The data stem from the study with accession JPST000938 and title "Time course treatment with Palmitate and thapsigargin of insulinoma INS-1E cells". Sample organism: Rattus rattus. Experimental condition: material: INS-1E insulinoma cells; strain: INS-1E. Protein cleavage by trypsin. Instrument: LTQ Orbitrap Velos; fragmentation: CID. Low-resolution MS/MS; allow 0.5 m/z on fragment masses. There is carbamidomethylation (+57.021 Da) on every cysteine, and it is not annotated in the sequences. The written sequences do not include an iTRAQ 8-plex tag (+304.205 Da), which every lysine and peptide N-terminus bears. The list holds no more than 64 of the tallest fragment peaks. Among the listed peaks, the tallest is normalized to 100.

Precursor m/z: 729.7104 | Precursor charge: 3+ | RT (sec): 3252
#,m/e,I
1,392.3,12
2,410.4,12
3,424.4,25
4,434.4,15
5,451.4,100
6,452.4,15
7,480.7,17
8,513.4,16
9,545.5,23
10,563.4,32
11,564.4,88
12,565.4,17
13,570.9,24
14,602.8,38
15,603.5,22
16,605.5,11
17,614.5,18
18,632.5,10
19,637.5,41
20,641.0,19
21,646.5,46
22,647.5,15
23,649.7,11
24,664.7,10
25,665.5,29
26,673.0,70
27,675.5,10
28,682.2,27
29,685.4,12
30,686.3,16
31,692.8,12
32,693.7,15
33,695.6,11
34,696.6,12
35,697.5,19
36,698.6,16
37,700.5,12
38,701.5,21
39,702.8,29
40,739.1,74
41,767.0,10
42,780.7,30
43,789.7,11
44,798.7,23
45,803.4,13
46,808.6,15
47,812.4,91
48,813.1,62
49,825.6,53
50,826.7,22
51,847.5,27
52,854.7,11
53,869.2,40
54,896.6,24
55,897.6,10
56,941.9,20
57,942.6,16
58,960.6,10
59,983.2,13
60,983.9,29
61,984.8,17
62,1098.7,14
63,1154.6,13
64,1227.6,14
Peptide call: EEM[Oxidation]HLEDSANFIK
Reliability: 0.98
PTMs: oxidation on M3; Elemental formula: C81[13C]14H151N23[15N]2O31S; Precursor mass error: -2.1 ppm; Intensity explained: 63%; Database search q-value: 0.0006; Order not fixed by the main ion series: E1-E2, M3-H4
Annotated peaks: 424.4 [b4²⁺], 434.4 [b1 or y1-NH3], 451.4 [y1], 452.4 [y1 isotope], 545.5 [b6²⁺], 563.4 [b2], 564.4 [y2], 565.4 [y2 isotope], 602.8 [b7²⁺], 614.5 [y8²⁺], 637.5 [b8-H2O²⁺], 646.5 [b8²⁺], 673.0 [b9-H2O²⁺], 682.2 [b9²⁺], 739.1 [b10²⁺], 808.6 [y4-NH3], 812.4 [b11²⁺], 813.1 [y11²⁺], 825.6 [y4], 826.7 [y4 isotope], 847.5 [b4], 869.2 [b12²⁺], 896.6 [y5], 897.6 [y5 isotope], 942.6 [b5-H2O], 960.6 [b5], 1098.7 [y7]